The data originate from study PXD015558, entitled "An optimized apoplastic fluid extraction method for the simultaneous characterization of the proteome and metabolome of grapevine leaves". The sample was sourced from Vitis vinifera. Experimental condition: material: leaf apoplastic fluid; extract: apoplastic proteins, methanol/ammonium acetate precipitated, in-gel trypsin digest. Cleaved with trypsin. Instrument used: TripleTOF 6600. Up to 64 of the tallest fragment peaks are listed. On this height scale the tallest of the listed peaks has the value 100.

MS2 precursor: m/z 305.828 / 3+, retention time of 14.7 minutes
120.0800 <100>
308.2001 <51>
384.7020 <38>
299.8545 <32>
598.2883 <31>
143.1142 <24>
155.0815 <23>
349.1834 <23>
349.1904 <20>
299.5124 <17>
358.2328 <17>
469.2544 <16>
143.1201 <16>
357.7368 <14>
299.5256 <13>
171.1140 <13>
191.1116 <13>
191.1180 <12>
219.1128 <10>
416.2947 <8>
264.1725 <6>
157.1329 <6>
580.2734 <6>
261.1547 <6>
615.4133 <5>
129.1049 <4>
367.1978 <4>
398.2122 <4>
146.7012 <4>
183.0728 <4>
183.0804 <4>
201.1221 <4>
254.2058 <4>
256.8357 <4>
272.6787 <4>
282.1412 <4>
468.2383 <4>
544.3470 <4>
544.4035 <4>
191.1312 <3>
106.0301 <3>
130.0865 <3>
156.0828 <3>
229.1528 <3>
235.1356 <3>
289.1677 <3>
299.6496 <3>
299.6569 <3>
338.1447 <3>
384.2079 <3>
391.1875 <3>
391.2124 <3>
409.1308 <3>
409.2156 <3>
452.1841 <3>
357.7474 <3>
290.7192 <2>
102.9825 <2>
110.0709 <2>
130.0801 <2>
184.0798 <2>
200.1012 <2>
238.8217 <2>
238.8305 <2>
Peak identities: y2 +NK = 261.1547, y3 +H = 398.2122, y4 +A = 469.2544, y5 +E = 598.2883, y5++ = 299.6496, y5+++ = 200.1012, y6++ +V = 349.1834, y7++ +A = 384.7020, b2 +FA = 219.1128, y1-H2O = 129.1049, y1-NH3 = 130.0865, y5-H2O = 580.2734, a2 = 191.1180, AV-CO internal = 143.1201, AV internal = 171.1140, EAH internal = 338.1447, EAHN internal = 452.1841, imm(H) = 110.0709, imm(F) = 120.0800
Peptide call: FAVEAHNK
ID confidence: near certain, 99%
Mods: none
Monoisotopic mass: 914.4610 Da
Intensity explained: 46%
Source protein: Cystatin domain-containing protein (VitviT2T_014719, A0ABY9CKL2)
Order taken from the database: N7-K8